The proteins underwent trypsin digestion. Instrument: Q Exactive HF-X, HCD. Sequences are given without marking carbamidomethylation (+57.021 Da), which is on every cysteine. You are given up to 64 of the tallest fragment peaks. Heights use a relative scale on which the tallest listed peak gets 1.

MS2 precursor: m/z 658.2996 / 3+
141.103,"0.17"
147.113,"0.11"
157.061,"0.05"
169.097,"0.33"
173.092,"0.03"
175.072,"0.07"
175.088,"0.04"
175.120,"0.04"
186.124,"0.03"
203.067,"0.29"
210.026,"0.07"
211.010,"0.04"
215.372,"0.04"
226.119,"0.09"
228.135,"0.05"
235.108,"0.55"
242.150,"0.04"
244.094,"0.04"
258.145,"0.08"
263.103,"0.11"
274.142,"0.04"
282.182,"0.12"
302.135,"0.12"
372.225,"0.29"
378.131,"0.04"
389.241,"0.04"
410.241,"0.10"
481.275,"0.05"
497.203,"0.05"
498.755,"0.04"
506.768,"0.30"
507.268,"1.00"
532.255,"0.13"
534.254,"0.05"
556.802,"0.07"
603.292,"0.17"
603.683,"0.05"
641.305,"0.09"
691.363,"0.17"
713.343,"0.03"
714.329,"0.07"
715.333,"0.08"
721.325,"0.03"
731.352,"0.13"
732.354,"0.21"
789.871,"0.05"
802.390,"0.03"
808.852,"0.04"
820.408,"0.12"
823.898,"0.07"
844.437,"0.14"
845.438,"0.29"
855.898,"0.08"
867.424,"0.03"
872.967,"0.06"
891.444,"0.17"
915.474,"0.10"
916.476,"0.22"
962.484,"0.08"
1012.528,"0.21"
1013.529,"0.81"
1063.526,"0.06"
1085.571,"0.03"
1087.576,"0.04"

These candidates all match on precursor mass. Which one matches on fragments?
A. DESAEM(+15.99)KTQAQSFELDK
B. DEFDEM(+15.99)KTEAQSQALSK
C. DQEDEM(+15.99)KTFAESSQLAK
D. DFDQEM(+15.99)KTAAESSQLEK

D - DFDQEM(+15.99)KTAAESSQLEK.

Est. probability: 0.99
Ion assignments: [(147.113, "y(1)"), (235.108, "a(2)"), (258.145, "y(2)-H2O"), (263.103, "b(2)"), (372.225, "internal KTAA"), (378.131, "b(3)"), (389.241, "y(3)"), (497.203, "b(8)-H2O²⁺"), (691.363, "y(6)"), (789.871, "y(14)-NH3²⁺"), (802.390, "y(7)-H2O"), (820.408, "y(7)"), (823.898, "y(15)-CH4SO²⁺"), (855.898, "y(15)²⁺"), (891.444, "y(8)"), (962.484, "y(9)"), (1063.526, "y(10)")]